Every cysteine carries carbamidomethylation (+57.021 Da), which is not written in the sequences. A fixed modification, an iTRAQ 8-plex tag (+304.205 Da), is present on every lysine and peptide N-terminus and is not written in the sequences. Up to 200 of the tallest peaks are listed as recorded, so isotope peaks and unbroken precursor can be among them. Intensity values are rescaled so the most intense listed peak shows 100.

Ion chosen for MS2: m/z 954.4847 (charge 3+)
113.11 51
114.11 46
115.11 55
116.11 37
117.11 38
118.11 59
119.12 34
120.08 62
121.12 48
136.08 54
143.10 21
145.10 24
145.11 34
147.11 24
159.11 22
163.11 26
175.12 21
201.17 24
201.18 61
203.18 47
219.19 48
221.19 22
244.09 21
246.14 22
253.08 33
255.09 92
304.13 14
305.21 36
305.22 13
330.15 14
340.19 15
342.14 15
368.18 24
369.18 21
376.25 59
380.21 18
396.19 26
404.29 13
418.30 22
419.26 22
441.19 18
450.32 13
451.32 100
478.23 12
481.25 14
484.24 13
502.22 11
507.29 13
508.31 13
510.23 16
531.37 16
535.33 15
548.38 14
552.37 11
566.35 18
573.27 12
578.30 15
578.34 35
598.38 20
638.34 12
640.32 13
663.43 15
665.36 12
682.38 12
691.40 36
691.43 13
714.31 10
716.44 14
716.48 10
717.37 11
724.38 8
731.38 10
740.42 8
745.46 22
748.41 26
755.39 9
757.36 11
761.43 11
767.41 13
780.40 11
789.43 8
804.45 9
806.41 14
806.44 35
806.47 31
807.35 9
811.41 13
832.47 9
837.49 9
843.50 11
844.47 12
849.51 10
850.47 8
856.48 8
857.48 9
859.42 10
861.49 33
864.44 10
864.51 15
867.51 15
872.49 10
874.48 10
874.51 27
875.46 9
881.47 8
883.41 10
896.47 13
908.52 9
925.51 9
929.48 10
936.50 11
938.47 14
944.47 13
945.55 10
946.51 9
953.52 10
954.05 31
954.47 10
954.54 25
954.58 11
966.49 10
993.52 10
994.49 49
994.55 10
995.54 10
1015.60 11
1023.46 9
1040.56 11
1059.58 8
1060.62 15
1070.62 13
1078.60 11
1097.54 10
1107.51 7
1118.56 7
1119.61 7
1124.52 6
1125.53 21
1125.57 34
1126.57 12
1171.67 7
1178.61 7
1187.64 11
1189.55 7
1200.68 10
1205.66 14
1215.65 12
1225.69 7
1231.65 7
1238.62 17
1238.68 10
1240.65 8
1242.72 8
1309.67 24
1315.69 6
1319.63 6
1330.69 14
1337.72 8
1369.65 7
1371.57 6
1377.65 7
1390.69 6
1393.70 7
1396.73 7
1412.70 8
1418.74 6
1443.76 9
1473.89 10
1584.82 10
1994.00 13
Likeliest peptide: AMALNMGMLASYDQSVEFFK
Estimated confidence: 0.90
Modifications: only the fixed ones | Precursor mass error: -3.5 ppm | Explained intensity: 25% | Measured neutral mass: 2860.432 Da
Ion assignments: y1 (451.32) | tag reporter (118.11) | b1 (376.25) | tag reporter (115.11) | imm. Y (136.08) | tag reporter (113.11) | tag reporter (121.12) | tag reporter (114.11) | tag reporter (117.11) | tag reporter (116.11) | b4 (691.40) | b3 (578.34) | tag reporter (119.12) | y4 (874.51) | y3 (745.46) | y2 (598.38) | b2 (507.29) | b6 (936.50) | b7 (993.52) | y4-NH3 (857.48) | y4-H2O (856.48) | b8-NH3 (1107.51)

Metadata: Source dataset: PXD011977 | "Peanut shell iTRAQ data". The sample was prepared from Arachis hypogaea. Experimental condition: run type: fraction series; material: shell; extract: high-pH reversed-phase peptide fraction; itraq channels: mixed treatment conditions. The sample was digested using trypsin. The spectra were recorded on TripleTOF 5600.